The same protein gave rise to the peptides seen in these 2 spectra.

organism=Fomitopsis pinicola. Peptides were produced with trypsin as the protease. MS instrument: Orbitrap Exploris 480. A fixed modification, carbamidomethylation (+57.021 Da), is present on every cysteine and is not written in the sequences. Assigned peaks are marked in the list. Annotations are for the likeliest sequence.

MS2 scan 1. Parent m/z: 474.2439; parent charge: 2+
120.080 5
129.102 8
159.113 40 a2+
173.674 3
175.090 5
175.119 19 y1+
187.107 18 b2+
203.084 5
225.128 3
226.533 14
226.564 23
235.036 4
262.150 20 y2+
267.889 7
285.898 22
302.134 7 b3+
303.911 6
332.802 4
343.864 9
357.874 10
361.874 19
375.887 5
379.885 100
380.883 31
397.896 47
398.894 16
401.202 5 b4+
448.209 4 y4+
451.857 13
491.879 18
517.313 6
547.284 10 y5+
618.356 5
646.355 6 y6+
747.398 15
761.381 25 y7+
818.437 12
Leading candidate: SVDVVADSR
Confidence: 0.99

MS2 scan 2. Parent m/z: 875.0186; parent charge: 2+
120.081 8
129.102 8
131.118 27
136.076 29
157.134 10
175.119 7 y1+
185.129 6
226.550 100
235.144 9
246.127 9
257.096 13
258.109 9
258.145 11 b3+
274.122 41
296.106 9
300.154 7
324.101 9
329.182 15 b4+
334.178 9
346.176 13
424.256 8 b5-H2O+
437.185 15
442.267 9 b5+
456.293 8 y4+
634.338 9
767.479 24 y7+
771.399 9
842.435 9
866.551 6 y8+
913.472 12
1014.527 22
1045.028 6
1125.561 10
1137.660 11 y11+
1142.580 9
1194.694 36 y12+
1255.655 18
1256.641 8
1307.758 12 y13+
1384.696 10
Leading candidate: SVAALIGGDVVPLTPALR
Confidence: 0.99
Apparently also in the isolation window: LCYVALDFEQELQTAAHSSALEK, 3+, precursor 875.10. Ions: b2+ = 274.122, b3+ = 437.185, y6+ = 634.338, y7+ = 771.399, y8+ = 842.435, y9+ = 913.472, y10+ = 1014.527, y11+ = 1142.580

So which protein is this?
Calcium-transporting ATPase (FOMPIDRAFT_102065, S8F232, Fomitopsis schrenkii).

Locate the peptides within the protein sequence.
SVDVVADSR (190-198), SVAALIGGDVVPLTPALR (521-538).

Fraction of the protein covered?
27 of 993 residues (3%).